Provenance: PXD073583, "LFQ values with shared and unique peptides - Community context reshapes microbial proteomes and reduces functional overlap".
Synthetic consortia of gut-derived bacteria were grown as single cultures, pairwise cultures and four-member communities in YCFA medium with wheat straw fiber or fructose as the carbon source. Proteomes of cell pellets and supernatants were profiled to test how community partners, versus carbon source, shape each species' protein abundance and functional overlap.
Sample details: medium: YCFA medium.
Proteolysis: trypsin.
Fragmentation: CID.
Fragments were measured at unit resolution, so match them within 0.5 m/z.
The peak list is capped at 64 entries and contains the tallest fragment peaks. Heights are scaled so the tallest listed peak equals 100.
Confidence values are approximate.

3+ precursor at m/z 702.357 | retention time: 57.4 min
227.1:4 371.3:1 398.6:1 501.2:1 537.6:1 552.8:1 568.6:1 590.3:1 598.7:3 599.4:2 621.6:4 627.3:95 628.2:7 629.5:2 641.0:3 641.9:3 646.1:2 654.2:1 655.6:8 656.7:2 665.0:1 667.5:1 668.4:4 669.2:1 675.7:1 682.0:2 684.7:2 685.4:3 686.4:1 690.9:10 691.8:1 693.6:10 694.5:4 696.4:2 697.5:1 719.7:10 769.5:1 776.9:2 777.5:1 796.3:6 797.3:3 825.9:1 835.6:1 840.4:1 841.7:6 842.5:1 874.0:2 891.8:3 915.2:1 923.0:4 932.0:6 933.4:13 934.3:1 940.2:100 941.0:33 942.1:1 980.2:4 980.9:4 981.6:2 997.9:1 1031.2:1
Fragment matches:
  227.1 b2
  598.7 b10²⁺
  627.3 y15³⁺
  641.0 y10²⁺
  655.6 b11²⁺
  719.7 b12²⁺
  776.9 b13²⁺
  796.3 y6
  797.3 y6 13C
  841.7 b14²⁺
  923.0 b15²⁺
  940.2 y15²⁺
  980.2 b16²⁺
Best match: ILPLMQEENKLQDEYNK
Confidence: confident
Not ruled out: none
Modified residues: none | Monoisotopic mass: 2104.0511 Da | Explained intensity: 62% | Cleavages seen: 9 of 16 | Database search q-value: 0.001 | From protein: Oligoendopeptidase, M3 family (SAMN02745229_00297, A0A1M5QFM5) | Position in protein: 127-143 | Taxon: Butyrivibrio fibrisolvens